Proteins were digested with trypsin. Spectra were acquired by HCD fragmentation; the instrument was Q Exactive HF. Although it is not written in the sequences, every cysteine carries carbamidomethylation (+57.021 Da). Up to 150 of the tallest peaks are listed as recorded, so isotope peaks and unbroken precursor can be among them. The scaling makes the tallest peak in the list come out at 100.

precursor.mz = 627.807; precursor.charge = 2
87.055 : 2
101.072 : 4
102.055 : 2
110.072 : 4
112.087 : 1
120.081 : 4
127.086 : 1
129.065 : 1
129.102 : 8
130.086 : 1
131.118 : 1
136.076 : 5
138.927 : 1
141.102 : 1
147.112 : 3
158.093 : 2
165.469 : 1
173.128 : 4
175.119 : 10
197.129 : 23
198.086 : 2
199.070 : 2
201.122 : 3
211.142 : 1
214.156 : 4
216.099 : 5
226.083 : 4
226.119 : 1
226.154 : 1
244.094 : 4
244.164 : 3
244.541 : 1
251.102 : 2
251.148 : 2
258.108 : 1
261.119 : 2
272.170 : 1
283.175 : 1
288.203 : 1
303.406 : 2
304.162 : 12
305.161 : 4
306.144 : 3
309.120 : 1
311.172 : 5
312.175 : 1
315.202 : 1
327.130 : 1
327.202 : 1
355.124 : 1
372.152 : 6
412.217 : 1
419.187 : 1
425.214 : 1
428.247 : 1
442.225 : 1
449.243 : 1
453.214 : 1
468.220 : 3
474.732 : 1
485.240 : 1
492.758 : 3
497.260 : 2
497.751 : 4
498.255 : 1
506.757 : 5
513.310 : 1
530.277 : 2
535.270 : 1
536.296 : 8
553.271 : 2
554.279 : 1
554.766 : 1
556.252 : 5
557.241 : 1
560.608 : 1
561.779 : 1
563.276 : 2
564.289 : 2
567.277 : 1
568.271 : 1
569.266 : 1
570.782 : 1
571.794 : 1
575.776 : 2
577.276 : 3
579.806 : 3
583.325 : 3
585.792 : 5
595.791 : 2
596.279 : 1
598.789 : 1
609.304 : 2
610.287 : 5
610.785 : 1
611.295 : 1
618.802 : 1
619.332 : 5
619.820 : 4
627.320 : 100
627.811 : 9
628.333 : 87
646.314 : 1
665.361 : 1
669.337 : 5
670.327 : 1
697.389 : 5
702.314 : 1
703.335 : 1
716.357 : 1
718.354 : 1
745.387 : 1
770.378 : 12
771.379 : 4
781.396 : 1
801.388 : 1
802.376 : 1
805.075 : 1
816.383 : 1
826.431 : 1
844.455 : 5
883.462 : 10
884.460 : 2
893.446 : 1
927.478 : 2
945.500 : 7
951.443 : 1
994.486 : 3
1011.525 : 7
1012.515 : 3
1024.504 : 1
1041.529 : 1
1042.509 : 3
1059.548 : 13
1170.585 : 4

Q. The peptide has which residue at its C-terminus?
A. Arginine (R)

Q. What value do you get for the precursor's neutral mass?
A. The m/z less the proton mass (1.00728), all multiplied by 2, is 1253.599 Da.

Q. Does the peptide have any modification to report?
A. No.

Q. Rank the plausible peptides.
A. NEQLTLHDER [99%]

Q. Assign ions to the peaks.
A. 87.06 = a1; 101.07 = imm Q; 102.06 = imm E; 110.07 = imm H; 112.09 = imm R-NH3; 158.09 = y1-NH3; 175.12 = y1; 216.10 = a2; 226.08 = b2-H2O; 244.09 = b2; 304.16 = y2; 355.12 = b3-NH3; 372.15 = b3; 419.19 = y3; 485.24 = b4; 497.26 = y8-H2O++; 497.75 = y8-NH3++; 498.26 = y8-NH3++ iso1; 556.25 = y4; 561.78 = y9-H2O++; 568.27 = b5-H2O; 569.27 = b5-NH3; 570.78 = y9++; 618.80 = parent-H2O++; 627.81 = parent++; 669.34 = y5; 770.38 = y6; 771.38 = y6 iso1; 883.46 = y7; 884.46 = y7 iso1; 951.44 = b8; 994.49 = y8-NH3; 1011.53 = y8

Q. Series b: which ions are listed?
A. b2, b3, b4 and b8.